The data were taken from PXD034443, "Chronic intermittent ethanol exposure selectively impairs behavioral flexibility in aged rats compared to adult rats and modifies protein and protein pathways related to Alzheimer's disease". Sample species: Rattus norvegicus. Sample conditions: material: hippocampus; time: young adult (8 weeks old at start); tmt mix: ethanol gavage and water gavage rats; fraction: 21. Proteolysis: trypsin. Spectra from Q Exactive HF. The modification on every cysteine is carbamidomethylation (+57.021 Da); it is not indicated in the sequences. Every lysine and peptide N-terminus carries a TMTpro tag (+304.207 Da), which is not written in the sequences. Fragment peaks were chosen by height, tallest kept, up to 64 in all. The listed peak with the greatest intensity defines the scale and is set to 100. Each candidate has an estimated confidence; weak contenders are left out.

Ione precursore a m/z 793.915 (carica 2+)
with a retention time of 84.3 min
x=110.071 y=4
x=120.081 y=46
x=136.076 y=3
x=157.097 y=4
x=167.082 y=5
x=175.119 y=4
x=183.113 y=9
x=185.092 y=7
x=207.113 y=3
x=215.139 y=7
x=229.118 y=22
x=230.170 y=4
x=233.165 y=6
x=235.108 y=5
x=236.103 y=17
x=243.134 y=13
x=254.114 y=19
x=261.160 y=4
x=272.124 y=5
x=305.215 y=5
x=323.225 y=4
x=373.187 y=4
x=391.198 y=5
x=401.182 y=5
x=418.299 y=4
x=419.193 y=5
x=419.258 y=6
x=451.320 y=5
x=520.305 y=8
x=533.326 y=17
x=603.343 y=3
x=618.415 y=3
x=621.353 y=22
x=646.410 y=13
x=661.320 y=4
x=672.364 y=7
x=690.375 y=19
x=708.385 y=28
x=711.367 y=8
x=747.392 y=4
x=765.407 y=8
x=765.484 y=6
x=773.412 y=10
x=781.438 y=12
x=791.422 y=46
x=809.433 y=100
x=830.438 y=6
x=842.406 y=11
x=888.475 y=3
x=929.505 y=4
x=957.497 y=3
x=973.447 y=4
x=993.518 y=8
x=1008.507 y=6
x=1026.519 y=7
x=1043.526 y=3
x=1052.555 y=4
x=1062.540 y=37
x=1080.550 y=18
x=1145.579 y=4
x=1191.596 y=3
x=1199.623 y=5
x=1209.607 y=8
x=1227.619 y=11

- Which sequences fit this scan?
  NTTSTPSSFLEV (0.99)

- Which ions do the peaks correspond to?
  b5 809.433
b5-18 791.422
imm F 120.081
b8-18 1062.540
b4 708.385
y2-18 229.118
b3 621.353
PSS-18 internal 254.114
b4-18 690.375
b8 1080.550
LE internal 243.134
a5 781.438
b9 1227.619
b9-18 1209.607
b7 993.518
b2 520.305
LE-28 internal 215.139
PS internal 185.092
FL-28 internal 233.165
b1 419.258
a9 1199.623
PSSF internal 419.193
intact tag 305.215
SF internal 235.108
PSS internal 272.124
PS-18 internal 167.082
PSSFLE internal 661.320
a8 1052.555
PS-28 internal 157.097
FL internal 261.160
b6-18 888.475
SF-28 internal 207.113
b3-18 603.343
Another precursor seems to contribute: TSSMMMMGASEVAQEVEVR (3+, m/z 793.04): y1 175.119, b4 711.367, y7 830.438, b5 842.406, y8 929.505, b6 973.447, y10 1145.579